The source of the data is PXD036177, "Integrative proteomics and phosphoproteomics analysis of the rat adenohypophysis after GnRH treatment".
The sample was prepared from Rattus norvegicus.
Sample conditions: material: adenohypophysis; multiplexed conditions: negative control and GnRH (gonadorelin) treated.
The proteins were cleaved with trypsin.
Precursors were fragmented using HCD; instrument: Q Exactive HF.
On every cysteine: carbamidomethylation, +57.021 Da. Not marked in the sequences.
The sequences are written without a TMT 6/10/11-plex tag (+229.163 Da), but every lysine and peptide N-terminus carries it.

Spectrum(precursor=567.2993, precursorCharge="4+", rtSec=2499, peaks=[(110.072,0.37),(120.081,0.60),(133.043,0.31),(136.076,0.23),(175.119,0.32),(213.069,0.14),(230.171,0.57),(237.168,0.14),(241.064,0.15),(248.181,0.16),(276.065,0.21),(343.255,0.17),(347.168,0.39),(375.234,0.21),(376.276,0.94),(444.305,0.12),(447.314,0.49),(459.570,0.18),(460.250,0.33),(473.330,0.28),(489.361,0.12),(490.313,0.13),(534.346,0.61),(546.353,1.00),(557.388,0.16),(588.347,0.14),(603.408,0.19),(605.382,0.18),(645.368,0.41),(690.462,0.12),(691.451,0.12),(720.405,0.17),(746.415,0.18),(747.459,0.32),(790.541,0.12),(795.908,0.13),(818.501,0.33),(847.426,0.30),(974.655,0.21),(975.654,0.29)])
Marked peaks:
* 175.12 = y1+
* 347.17 = y3+
* 460.25 = y4+
* 444.31 = b2+
* 557.39 = b3+
* 847.43 = b13++
* 110.07 = imm. H
* 230.17 = tag ion
Sequence: TILLSTHHMDEADLLGDR 70%; else TIILSTHHMDEADILGDR 20%
These differ only by I and L, which have the same mass.